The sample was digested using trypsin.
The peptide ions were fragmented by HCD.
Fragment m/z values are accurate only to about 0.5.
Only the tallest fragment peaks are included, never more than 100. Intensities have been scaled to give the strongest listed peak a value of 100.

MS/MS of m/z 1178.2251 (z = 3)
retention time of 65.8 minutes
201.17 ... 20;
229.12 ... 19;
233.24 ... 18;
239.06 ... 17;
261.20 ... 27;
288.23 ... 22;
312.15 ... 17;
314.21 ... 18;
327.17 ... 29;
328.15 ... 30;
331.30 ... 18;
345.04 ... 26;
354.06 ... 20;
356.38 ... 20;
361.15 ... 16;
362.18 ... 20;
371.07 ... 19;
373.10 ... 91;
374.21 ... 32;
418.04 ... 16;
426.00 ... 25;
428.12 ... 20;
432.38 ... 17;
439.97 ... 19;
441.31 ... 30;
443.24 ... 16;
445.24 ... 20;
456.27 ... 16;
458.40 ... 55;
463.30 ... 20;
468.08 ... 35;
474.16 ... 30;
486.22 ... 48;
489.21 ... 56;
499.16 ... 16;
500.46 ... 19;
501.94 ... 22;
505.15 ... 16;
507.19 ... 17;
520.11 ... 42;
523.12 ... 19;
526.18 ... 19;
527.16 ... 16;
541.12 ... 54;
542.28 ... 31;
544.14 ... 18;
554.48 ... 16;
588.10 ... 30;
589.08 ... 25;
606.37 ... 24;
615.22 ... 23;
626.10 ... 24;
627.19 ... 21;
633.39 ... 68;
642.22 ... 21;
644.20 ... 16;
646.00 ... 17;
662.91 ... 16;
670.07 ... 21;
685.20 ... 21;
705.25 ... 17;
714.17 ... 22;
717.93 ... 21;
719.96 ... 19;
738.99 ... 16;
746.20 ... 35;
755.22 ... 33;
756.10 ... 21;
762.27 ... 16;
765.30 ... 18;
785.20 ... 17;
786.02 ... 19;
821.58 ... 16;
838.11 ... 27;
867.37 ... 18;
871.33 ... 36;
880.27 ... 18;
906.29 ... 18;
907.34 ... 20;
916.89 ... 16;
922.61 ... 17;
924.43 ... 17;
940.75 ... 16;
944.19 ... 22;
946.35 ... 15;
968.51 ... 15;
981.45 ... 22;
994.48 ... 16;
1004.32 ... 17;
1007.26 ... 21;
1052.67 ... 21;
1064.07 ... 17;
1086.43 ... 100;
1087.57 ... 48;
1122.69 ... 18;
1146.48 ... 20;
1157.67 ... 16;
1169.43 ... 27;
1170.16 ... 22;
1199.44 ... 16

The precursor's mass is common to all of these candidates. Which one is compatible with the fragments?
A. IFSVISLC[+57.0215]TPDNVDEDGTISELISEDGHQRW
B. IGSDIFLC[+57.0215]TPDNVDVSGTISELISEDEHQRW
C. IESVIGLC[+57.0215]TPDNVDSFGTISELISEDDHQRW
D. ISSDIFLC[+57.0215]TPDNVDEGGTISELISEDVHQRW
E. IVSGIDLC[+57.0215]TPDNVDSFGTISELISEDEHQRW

Option B.

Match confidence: high
Interpreted peaks: {"1086.43": "y8", "373.10": "b4", "633.39": "b6", "489.21": "y3", "1087.57": "y8+i", "486.22": "b5", "755.22": "y5", "374.21": "b4+i", "615.22": "b6-H2O", "944.19": "y16^2", "756.10": "y5+i", "867.37": "b16^2", "1157.67": "y20^2", "1199.44": "y9", "361.15": "y2", "946.35": "b18^2"}